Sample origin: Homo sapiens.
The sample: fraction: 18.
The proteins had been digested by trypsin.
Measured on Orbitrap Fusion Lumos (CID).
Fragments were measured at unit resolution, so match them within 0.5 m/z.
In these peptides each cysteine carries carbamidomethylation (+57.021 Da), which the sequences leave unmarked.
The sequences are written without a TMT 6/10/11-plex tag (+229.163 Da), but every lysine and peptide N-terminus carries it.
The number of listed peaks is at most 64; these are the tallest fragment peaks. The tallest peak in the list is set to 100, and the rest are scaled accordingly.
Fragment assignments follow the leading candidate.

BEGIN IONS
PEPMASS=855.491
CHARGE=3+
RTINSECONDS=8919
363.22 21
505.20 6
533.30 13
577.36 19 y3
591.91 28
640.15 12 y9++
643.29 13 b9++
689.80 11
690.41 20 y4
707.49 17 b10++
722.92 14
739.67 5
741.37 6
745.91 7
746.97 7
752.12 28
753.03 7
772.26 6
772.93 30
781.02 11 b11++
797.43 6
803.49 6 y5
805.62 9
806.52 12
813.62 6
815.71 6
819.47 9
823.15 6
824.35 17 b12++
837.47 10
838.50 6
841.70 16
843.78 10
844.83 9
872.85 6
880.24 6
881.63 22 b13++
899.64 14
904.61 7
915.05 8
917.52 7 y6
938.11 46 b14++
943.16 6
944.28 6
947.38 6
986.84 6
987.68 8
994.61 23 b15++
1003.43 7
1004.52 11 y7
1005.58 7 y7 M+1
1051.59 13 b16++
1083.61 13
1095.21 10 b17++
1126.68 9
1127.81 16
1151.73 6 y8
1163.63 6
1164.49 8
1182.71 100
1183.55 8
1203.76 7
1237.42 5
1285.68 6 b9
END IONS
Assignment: RPVVEQALYQFSNLLNSK
Posterior probability: 99%
Molecular formula: C111[13C]8H192N28[15N]2O32
Calculated mass: 2563.4528 Da
Intensity explained: 33%
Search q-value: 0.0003
From protein: Plexin-B2 (PLXNB2, O15031)
Residues: 1309-1326
Organism: Homo sapiens
Measured neutral mass: 2563.451 Da
Order not shown by the fragments: R1-Y9